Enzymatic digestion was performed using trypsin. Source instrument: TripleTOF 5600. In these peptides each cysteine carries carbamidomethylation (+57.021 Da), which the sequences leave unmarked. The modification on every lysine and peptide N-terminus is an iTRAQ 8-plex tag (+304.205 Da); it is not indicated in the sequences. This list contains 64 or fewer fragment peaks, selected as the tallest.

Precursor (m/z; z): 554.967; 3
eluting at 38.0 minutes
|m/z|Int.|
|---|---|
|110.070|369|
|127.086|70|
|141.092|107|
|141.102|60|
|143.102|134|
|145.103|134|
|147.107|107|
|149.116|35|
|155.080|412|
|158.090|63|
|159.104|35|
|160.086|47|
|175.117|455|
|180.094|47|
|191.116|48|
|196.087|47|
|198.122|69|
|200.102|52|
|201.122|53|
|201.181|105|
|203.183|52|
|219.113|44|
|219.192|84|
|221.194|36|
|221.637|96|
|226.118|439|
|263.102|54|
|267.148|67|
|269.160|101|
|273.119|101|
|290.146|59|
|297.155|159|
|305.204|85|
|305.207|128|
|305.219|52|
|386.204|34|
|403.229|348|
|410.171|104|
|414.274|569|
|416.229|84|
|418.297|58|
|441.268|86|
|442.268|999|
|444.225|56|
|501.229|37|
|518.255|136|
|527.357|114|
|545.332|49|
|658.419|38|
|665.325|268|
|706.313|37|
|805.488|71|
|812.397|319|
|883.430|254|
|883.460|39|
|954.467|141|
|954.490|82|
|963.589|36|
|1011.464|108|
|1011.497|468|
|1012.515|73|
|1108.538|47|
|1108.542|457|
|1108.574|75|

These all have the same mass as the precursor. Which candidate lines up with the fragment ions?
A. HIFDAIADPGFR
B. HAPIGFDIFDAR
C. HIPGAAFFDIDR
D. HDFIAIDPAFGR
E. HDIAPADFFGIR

It's C: HIPGAAFFDIDR. Matched fragment ions of the b and y series: 4 for A, 4 for B, 12 for C, 3 for D and 3 for E.

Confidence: 99%
Labelled peaks:
110.070,Imm-H
127.086,int. PG-CO
155.080,int. PG
158.090,y1-NH3
175.117,y1
191.116,int. AF-CO
200.102,int. GAA
219.113,int. AF
221.637,b1 2+
226.118,int. PGA
263.102,int. FD
273.119,y2-NH3
290.146,y2
297.155,int. PGAA
386.204,y3-NH3
403.229,y3
410.171,int. FFD
414.274,a1
442.268,b1
444.225,int. PGAAF
501.229,y4-NH3
518.255,y4
527.357,a2
665.325,y5
812.397,y6
883.430,y7
954.467,y8
1011.497,y9
1108.542,y10